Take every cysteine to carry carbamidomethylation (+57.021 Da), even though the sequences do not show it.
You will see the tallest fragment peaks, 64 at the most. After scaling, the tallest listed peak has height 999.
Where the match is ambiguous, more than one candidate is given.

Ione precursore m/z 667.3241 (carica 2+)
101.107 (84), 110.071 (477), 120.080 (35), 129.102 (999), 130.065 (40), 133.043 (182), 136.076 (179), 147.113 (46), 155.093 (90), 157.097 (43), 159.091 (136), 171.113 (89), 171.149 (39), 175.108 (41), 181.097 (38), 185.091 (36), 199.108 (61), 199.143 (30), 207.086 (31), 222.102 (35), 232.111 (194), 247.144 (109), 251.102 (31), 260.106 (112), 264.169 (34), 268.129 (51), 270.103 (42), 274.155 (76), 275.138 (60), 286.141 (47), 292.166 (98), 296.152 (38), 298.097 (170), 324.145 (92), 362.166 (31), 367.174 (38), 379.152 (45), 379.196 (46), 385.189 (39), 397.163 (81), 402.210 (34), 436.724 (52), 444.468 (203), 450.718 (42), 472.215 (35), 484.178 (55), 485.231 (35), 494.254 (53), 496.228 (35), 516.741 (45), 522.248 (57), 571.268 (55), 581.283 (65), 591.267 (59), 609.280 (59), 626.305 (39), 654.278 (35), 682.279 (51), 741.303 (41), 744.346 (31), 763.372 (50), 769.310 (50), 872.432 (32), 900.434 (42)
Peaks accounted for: 101.107 is a(1) | 110.071 is immonium H | 133.043 is immonium C(cam) | 136.076 is immonium Y | 157.097 is y(2)-H2O | 159.091 is immonium W | 175.108 is y(2) | 264.169 is a(2) | 274.155 is b(2)-H2O | 275.138 is b(2)-NH3 | 286.141 is y(5)(2+) | 292.166 is b(2) | 362.166 is b(3)-NH3 | 367.174 is internal PTW-H2O | 379.196 is b(3) | 385.189 is internal PTW | 397.163 is internal HCV | 450.718 is b(7)(2+) | 472.215 is internal SPTW | 484.178 is internal WHC | 522.248 is internal PTWH | 571.268 is y(5) | 682.279 is internal PTWHC | 763.372 is b(6) | 900.434 is b(7)
Proposed peptides:
* KYSPTWHCVVG [55%]
Observed mass: 1332.634 Da

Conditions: Organisms in this study: Rattus norvegicus and Clonorchis sinensis. Sample conditions: time: adult stage. The protease used was trypsin. Instrument = LTQ Orbitrap Elite.